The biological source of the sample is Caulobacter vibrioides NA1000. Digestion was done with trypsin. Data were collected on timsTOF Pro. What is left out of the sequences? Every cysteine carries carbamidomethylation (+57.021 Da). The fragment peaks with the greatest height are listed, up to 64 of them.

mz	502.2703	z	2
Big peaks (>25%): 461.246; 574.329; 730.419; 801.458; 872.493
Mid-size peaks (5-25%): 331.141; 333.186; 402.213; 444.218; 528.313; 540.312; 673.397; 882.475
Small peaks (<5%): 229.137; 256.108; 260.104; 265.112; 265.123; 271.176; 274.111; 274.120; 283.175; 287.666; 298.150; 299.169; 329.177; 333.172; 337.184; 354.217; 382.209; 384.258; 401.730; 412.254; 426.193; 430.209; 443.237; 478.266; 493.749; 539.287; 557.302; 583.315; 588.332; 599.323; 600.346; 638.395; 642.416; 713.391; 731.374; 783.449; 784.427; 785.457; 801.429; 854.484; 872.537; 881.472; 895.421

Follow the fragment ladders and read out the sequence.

The precursor's neutral mass is 1002.526 Da, given m/z 502.2703 and charge 2+.

y ions in order from the C-terminus, measured from water plus a proton (19.018):
y 333.186: +314.168 = a gap consistent with K + W
y 461.246: +128.060 = Q
y 574.329: +113.083 = L/I
y 673.397: +99.068 = V
y 730.419: +57.022 = G
y 801.458: +71.039 = A
y 872.493: +71.035 = A
How far from the last y ion to MH+? 131.04 = M

The b series goes from the N-terminus, and its starting value is a proton (1.007):
b 274.120: +273.113 = a gap consistent with C(+57.02) + L/I, or S + W
b 331.141: +57.021 = G
b 430.209: +99.068 = V

These steps get as far as MAAGVLQ[314.168], leaving the gaps open. Each L may be isoleucine.

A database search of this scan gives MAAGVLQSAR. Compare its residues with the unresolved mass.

314.168 Da is SAR, whose residues add up to 314.170.
Calculated mass 1002.528 Da; observed 1002.526 Da.

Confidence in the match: confident
Marked peaks: 801.46 -> y(8) | 574.33 -> y(5) | 730.42 -> y(7) | 872.49 -> y(9) | 461.25 -> y(4) | 673.40 -> y(6) | 331.14 -> b(4) | 333.19 -> y(3) | 444.22 -> y(4)-NH3 | 402.21 -> a(5) | 274.12 -> b(3) | 430.21 -> b(5) | 557.30 -> y(5)-NH3 | 299.17 -> int AAGV | 783.45 -> y(8)-H2O | 854.48 -> y(9)-H2O | 493.75 -> precursor-NH3^2 | 443.24 -> y(4)-H2O | 256.11 -> b(3)-H2O | 784.43 -> y(8)-NH3 | 713.39 -> y(7)-NH3 | 287.67 -> y(5)^2